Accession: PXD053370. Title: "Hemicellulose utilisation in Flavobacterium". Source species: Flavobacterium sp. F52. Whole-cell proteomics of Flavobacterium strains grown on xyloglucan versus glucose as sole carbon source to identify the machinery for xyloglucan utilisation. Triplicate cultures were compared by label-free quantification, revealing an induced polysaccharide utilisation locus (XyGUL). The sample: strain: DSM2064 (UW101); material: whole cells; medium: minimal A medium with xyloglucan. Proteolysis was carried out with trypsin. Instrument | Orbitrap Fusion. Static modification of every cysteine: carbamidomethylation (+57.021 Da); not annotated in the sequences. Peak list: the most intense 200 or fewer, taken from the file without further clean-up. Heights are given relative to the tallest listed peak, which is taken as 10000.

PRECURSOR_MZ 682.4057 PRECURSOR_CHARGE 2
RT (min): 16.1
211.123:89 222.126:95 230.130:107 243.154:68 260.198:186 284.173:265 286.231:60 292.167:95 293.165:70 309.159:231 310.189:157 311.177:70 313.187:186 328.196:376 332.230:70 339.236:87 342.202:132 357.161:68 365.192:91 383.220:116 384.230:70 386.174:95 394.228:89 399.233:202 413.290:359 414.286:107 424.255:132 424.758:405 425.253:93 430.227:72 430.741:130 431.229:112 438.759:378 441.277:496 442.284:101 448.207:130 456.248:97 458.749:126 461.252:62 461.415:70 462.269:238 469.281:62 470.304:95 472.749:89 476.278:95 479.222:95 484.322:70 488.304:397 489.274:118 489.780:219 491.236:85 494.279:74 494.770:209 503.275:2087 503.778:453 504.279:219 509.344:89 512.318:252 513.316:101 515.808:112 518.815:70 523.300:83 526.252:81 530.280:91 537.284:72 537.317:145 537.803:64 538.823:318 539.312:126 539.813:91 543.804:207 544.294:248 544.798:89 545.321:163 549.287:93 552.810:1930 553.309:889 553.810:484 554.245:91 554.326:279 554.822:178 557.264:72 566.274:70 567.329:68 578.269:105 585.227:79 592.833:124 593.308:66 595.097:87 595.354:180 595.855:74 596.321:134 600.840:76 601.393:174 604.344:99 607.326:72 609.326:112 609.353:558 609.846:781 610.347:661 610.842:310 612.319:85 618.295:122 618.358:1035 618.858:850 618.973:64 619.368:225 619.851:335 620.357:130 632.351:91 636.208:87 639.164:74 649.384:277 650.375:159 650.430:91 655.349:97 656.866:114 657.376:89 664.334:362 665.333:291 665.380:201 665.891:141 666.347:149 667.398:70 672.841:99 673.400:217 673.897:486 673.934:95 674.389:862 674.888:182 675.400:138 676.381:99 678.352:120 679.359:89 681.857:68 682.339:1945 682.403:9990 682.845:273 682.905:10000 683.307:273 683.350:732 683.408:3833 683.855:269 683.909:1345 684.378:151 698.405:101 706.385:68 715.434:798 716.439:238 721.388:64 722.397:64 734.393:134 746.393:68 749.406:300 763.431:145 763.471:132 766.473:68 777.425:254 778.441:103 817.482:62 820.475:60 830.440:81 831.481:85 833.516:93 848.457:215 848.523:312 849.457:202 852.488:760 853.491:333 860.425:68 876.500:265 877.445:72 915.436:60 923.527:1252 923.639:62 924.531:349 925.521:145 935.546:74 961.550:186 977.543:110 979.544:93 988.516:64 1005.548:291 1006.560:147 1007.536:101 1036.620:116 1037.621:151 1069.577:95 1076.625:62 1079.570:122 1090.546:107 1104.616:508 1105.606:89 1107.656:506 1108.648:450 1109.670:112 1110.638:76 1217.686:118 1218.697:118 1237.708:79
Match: KQAIAHNIEVIK
Chance of being right: 99%
Modifications: none
Mass error: -1.1 ppm
Observed mass: 1362.797 Da
Order not fixed by the main ion series: none
What each peak is: y2 = 260.198 | b3-H2O = 310.189 | b3-NH3 = 311.177 | internal QAI = 313.187 | b3 = 328.196 | internal IEV = 342.202 | internal HNI = 365.192 | b4-NH3 = 424.255 | b8++ = 438.759 | b4 = 441.277 | b4 13C = 442.284 | internal NIEV = 456.248 | y8++ = 462.269 | y4-H2O = 470.304 | a5 = 484.322 | y4 = 488.304 | b9-H2O++ = 494.279 | b9-NH3++ = 494.770 | b9++ = 503.275 | b9++ 13C = 503.778 | b9++ 13C2 = 504.279 | b5 = 512.318 | y9++ = 518.815 | b10-H2O++ = 543.804 | b10-NH3++ = 544.294 | b10-NH3++ 13C = 544.798 | y10-H2O++ = 545.321 | b10++ = 552.810 | b10++ 13C = 553.309 | b10++ 13C2 = 553.810 | y10++ = 554.326 | b11-NH3++ = 600.840 | y5 = 601.393 | b11++ = 609.353 | y11-NH3++ = 609.846 | y11-NH3++ 13C = 610.347 | y11++ = 618.358 | y11++ 13C = 618.858 | b6-NH3 = 632.351 | b6 = 649.384 | prec-H2O++ = 673.400 | prec-NH3++ = 673.897 | prec++ = 682.403 | prec++ 13C = 682.905 | prec++ 13C2 = 683.408 | prec++ 13C3 = 683.909 | y6-NH3 = 698.405 | y6 = 715.434 | y6 13C = 716.439 | b7-NH3 = 746.393 | b7 = 763.431 | y7 = 852.488 | y7 13C = 853.491 | b8 = 876.500 | y8 = 923.527 | y8 13C = 924.531 | b9-NH3 = 988.516 | b9 = 1005.548 | y9 = 1036.620 | a10 = 1076.625 | b10 = 1104.616 | y10 = 1107.656 | b11 = 1217.686 | y11-NH3 = 1218.697